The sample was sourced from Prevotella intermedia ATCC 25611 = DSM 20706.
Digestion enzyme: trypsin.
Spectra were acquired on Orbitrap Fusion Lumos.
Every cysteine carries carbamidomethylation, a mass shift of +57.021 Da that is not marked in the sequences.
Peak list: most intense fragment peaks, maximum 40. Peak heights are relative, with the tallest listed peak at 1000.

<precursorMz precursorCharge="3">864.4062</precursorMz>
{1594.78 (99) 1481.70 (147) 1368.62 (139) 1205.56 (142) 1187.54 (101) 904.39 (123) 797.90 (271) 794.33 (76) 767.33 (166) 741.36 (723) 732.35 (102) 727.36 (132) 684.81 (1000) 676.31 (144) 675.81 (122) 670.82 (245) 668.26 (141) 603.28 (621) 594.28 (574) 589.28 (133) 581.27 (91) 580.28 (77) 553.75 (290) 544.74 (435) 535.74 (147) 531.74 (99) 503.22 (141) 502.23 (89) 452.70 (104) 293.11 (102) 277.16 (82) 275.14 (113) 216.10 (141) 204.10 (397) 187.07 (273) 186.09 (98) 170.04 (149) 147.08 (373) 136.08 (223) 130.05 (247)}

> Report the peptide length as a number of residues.
Its length is 23 residues.

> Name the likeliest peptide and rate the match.
NTADHEVHTTVYLIYETTNNAGQ
Posterior probability: 99%

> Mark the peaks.
147.08 y1
204.10 y2
275.14 y3
503.22 y5
216.10 b2
668.26 b6
767.33 b7
904.39 b8
452.70 b8^2
553.75 b10^2
1205.56 b11
603.28 b11^2
1368.62 b12
684.81 b12^2
1481.70 b13
741.36 b13^2
1594.78 b14
797.90 b14^2
130.05 y1-NH3
186.09 y2-H2O
187.07 y2-NH3
544.74 b10-H2O^2
1187.54 b11-H2O
594.28 b11-H2O^2
675.81 b12-H2O^2
676.31 b12-NH3^2
732.35 b13-H2O^2
277.16 internal YL
293.11 internal YE
136.08 immonium Y

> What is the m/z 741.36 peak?
The identity of the m/z 741.36 peak is b13^2: the first 13 residues (NTADHEVHTTVYL), charge 2+.

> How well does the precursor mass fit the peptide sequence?
The m/z should be 864.4051 in theory, so the error is +1.2 ppm.